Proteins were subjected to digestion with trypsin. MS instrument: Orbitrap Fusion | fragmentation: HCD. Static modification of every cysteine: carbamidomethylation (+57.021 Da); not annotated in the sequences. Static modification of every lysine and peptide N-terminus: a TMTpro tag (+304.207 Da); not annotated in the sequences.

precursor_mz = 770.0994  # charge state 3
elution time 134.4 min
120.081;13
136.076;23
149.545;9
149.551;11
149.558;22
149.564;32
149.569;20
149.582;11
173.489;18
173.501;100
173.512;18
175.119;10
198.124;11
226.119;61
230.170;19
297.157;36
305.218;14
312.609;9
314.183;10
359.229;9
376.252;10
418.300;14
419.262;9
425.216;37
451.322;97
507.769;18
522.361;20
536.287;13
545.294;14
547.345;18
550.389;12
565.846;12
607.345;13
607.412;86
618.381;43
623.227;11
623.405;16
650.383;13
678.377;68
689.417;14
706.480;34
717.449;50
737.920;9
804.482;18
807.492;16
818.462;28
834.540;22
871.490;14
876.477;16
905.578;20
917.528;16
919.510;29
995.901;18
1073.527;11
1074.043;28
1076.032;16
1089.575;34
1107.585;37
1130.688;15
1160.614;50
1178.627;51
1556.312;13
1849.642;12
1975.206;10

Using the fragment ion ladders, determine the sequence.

Precursor (3+) at m/z 770.0994: neutral mass 2307.276 Da.

Stepping through the y ions from the C-terminus, beginning from water plus a proton (19.018):
y1 451.322: +432.304 = K(+304.21)
y2 550.389: +99.067 = V
y3 607.412: +57.023 = G
y4 706.480: +99.068 = V
y5 834.540: +128.060 = Q
y6 905.578: +71.038 = A
y8 1130.688: +225.110 = a gap, perhaps P + Q
Whole peptide (MH+) minus the last y ion: 1177.60 = an unresolved gap

b ladder (N-terminus first), start = proton (1.007):
b1 418.300: +417.293 = L/I with the terminal +304.21
b2 547.345: +129.045 = E
b3 618.381: +71.036 = A
b4 717.449: +99.068 = V
b5 804.482: +87.033 = S
b6 919.510: +115.028 = D
b8 1107.585: +188.075 = a gap, perhaps G + M, or S + T
b9 1178.627: +71.042 = A

Together the steps give LEAVSD[188.075]A[225.110]AQVGVK, with each open stretch written as its mass. Leu and Ile weigh the same, so both are written L.

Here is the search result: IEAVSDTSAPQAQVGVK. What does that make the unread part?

Gap 188.075 -> TS (188.080)
Gap 225.110 -> PQ (225.111)
The peptide's calculated mass is 2307.293 Da.

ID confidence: 90%
Interpreted peaks: 198.124 is int. PQ-CO | 226.119 is int. PQ | 297.157 is int. APQ | 305.218 is tag ion | 418.300 is b1 | 425.216 is int. PQAQ | 451.322 is y1 | 547.345 is b2 | 550.389 is y2 | 565.846 is y8²⁺ | 607.412 is y3 | 618.381 is b3 | 706.480 is y4 | 717.449 is b4 | 804.482 is b5 | 834.540 is y5 | 905.578 is y6 | 919.510 is b6 | 1089.575 is b8-H2O | 1107.585 is b8 | 1130.688 is y8 | 1160.614 is b9-H2O | 1178.627 is b9